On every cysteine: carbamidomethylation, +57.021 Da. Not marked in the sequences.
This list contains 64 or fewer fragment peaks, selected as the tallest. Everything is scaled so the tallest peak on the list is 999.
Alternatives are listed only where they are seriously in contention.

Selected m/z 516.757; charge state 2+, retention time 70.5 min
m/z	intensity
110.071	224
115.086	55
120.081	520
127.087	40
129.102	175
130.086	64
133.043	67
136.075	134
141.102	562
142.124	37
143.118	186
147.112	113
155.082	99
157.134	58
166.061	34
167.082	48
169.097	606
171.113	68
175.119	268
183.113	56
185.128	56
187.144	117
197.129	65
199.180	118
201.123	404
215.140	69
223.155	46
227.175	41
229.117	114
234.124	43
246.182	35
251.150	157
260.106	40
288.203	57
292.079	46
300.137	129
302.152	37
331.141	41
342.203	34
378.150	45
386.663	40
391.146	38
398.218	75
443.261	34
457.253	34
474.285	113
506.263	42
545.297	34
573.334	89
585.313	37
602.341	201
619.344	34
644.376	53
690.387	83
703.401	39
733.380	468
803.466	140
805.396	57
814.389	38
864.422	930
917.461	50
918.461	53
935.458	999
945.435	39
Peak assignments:
a2 141.102
b2 169.097
y1 175.119
internal-MQ 260.106
y2 288.203
b3 300.137
internal-MMQ 391.146
y3-NH3 457.253
y3 474.285
y4-NH3 585.313
y4 602.341
y5 733.380
y6 864.422
y7 935.458
Hits:
1. PAMMQWIR 99%
Chemical formula: C46H73N13O10S2; Monoisotopic mass: 1031.5045 Da; Share of listed intensity explained: 51%; Protein: PI-PLC X domain-containing protein 3 (Plcxd3, Q8BLJ3); Residues: 274-281; Taxon: Mus musculus; Specificity: one end was not made by the enzyme

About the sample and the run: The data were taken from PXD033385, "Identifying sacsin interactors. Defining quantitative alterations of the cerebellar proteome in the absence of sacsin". Organisms in this study: Homo sapiens and Mus musculus. Recorded for this sample: strain: C57BL/6; material: cerebellum; genotype: wild type; extract: whole tissue lysate (8 M urea); method: Orbitrap Exploris 480. Protein digestion was performed with trypsin. Fragmentation mode: HCD.